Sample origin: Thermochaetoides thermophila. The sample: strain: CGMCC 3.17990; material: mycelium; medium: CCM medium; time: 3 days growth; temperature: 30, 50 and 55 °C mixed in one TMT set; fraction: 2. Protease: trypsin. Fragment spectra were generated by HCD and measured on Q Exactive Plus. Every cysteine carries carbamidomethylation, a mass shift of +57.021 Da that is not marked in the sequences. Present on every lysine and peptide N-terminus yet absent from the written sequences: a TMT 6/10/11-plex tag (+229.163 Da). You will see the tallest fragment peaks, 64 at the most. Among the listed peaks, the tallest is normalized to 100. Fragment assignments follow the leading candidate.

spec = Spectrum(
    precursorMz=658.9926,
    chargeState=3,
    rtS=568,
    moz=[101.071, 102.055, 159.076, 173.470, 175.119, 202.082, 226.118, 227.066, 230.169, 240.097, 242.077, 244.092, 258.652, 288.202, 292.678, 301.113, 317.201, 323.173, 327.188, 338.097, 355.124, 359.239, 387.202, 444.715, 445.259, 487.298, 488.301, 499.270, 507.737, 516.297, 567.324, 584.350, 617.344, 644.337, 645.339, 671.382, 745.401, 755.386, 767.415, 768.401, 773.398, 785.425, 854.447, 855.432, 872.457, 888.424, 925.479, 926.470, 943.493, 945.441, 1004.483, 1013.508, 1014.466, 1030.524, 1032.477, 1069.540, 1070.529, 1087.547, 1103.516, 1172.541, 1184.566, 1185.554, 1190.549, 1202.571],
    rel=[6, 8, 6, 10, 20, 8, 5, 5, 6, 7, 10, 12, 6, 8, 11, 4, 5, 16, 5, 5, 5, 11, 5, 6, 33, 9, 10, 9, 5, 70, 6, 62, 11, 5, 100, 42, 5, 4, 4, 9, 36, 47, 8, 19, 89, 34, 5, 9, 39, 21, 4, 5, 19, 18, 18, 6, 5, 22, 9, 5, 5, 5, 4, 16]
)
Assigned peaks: 175.119 [y1], 288.202 [y2], 359.239 [y3], 487.298 [y4], 584.350 [y5], 292.678 [y5(2+)], 671.382 [y6], 785.425 [y7], 872.457 [y8], 943.493 [y9], 1030.524 [y10], 1087.547 [y11], 1202.571 [y12], 317.201 [b1], 445.259 [b2], 516.297 [b3], 645.339 [b4], 773.398 [b5], 888.424 [b6], 945.441 [b7], 1032.477 [b8], 1103.516 [b9], 1190.549 [b10], 567.324 [y5-17], 327.188 [y6-18(2+)], 767.415 [y7-18], 768.401 [y7-17], 854.447 [y8-18], 855.432 [y8-17], 925.479 [y9-18], 926.470 [y9-17], 1013.508 [y10-17], 1069.540 [y11-18], 1070.529 [y11-17], 1184.566 [y12-18], 1185.554 [y12-17], 499.270 [b3-17], 755.386 [b5-18], 1014.466 [b8-18], 1172.541 [b10-18], 488.301 [a3], 617.344 [a4], 745.401 [a5], 1004.483 [a8], 159.076 [int(SA)], 202.082 [int(SN)], 226.118 [int(PQ)], 244.092 [int(QD)], 301.113 [int(QDG)], 101.071 [imm Q], 102.055 [imm E], 230.169 [whole tag]
Peptide call: SQAEQDGSASNSPQALR - 99%
Chemical formula: C76[13C]4H132N25[15N]O32; Calculated monoisotopic mass: 1973.9606 Da; Cleavages seen: 16 of 16; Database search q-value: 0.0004; Protein match: Exocyst complex component Sec8 (CTHT_0061930, G0SE01); Position in protein: 724-740; Precursor neutral mass: 1973.956 Da